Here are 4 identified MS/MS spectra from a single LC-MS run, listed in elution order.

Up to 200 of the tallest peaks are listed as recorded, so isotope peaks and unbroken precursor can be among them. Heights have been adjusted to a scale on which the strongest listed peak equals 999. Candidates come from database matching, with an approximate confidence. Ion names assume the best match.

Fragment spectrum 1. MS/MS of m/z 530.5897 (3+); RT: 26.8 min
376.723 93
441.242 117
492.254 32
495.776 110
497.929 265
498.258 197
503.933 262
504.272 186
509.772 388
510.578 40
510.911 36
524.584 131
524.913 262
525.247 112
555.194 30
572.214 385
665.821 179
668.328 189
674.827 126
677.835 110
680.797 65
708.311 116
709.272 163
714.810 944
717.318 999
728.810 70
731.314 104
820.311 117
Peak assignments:
- 572.214: y4
- 709.272: y5 +H
- 376.723: b4++
- 441.242: b5++ +E
- 509.772: b6++ +H
- 708.311: b9++ +PY(ph)G
- 555.194: y4-NH3
- 820.311: y6-H2O
- 497.929: precursor-H3PO4+++
- 524.584: precursor-H2O+++
- 524.913: precursor-NH3+++
- 525.247: precursor-NH3+++ M+1
Proposed peptide: (tmtpro)-GAYREHPY(ph)GR, 90%
Theoretical neutral mass: 1588.7472 Da

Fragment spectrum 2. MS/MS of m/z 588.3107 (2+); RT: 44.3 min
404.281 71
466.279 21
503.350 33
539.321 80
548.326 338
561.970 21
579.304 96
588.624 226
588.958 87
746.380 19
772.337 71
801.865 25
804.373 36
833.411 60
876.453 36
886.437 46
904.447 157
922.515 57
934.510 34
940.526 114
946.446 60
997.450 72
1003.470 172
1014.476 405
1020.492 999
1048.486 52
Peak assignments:
- 772.337: y6
- 404.281: b1 +(tmtpro)-V
- 503.350: b2 +V
- 746.380: b3 +Y(ph)
- 833.411: b4 +S
- 904.447: b5 +A
- 886.437: b5-H2O
- 876.453: a5
- 539.321: precursor-H3PO4++
- 579.304: precursor-H2O++
Proposed peptide: (tmtpro)-VVY(ph)SAPR, 99%
Theoretical neutral mass: 1174.6072 Da

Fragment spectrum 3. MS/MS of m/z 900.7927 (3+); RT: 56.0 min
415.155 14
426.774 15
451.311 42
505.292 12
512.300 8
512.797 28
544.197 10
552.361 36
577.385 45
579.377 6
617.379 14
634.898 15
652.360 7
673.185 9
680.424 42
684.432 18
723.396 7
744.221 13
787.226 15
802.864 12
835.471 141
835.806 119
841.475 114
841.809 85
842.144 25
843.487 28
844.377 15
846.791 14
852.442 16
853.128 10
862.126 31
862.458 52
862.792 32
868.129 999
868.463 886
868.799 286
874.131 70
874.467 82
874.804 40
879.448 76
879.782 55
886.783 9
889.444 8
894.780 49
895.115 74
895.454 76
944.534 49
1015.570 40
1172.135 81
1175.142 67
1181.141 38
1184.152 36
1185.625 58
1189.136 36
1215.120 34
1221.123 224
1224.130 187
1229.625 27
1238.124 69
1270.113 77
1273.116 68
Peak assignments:
- 577.385: y4++
- 634.898: y5++ +D
- 684.432: y6++ +V
- 505.292: b2 +(tmtpro)-AE
- 652.360: b3 +F
- 723.396: b4 +A
- 852.442: b5 +E
- 868.129: precursor-H3PO4+++
- 894.780: precursor-H2O+++
- 868.463: precursor-H3PO4+++ M+1
- 868.799: precursor-H3PO4+++ M+2
- 895.115: precursor-H2O+++ M+1
- 895.454: precursor-H2O+++ M+2
Proposed peptide: (tmtpro)-AEFAEY(ph)AS(ph)VDRNK(tmtpro)K(tmtpro), 90%
Theoretical neutral mass: 2699.3543 Da

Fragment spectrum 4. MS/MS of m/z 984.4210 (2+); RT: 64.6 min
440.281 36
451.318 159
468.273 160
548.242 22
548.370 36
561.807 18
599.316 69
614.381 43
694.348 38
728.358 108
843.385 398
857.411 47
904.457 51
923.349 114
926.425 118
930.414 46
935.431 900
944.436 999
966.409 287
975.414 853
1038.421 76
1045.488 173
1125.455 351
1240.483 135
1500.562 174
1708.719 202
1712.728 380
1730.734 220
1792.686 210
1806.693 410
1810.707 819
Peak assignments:
- 451.318: y1 +K(tmtpro)
- 694.348: y2 +Y(ph)
- 1038.421: y4 +TY(ph)
- 1125.455: y5 +S
- 1240.483: y6 +D
- 1500.562: y8 +ME
- 468.273: b1 +(tmtpro)-Y
- 599.316: b2 +M
- 728.358: b3 +E
- 843.385: b4 +D
- 930.414: b5 +S
- 440.281: a1
- 935.431: precursor-H3PO4++
- 975.414: precursor-H2O++
Proposed peptide: (tmtpro)-YMEDSTY(ph)Y(ph)K(tmtpro), 85%; or (tmtpro)-YMEDST(ph)Y(ph)YK(tmtpro), 10%; or (tmtpro)-YMEDST(ph)YY(ph)K(tmtpro), 5%
Theoretical neutral mass: 1966.8322 Da

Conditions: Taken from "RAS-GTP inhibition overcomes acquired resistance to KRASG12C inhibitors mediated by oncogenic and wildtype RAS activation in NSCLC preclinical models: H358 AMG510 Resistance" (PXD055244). The sample is from Homo sapiens. Urea lysis, reduction/alkylation, trypsin digestion, TMTpro labelling; pTyr immunoprecipitation or high-pH reversed-phase fractionation with IMAC phosphopeptide enrichment; nanoLC-MS/MS on a Q Exactive HF-X, top-20 DDA. The sample: strain: NCI-H358; material: cells; mixed: parental and AMG510-resistant cells, untreated or AMG510-treated, 3 replicates each. The protease used was trypsin.